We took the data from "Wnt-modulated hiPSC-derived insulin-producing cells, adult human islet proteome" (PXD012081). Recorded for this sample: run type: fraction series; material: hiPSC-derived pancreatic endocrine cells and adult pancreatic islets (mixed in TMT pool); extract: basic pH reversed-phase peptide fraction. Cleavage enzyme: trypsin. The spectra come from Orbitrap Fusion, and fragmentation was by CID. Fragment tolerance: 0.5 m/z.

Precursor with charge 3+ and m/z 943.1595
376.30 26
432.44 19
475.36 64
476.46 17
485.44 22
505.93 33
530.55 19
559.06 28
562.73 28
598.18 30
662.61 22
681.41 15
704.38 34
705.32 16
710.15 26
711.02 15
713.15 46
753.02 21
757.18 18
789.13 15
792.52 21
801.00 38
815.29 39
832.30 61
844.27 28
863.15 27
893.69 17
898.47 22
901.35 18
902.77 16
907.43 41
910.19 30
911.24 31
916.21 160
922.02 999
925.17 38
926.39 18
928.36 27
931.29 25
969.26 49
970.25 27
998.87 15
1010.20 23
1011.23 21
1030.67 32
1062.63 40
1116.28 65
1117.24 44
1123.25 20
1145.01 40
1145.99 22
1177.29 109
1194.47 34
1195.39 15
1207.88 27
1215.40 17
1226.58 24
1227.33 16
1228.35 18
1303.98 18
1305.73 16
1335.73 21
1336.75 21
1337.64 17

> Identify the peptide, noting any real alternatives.
  (+229.16)-AITYNAM(+15.99)LAETSTVFHQNDVK(+229.16) | 99%

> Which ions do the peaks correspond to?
[(376.30, "y1"), (475.36, "y2"), (476.46, "y2 13C"), (753.02, "y11^2+"), (815.29, "y5-17"), (832.30, "y5"), (969.26, "y6"), (970.25, "y6 13C"), (1062.63, "b17^2+"), (1177.29, "b19^2+"), (1194.47, "b9"), (1195.39, "b9 13C"), (1226.58, "b20^2+")]

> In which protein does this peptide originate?
Transmembrane protein 70, mitochondrial (TMEM70, Q9BUB7), residues 181 to 201.

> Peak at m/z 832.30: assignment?
Assignment for m/z 832.30: y5, i.e. the last 5 residues (QNDVK), charge 1+.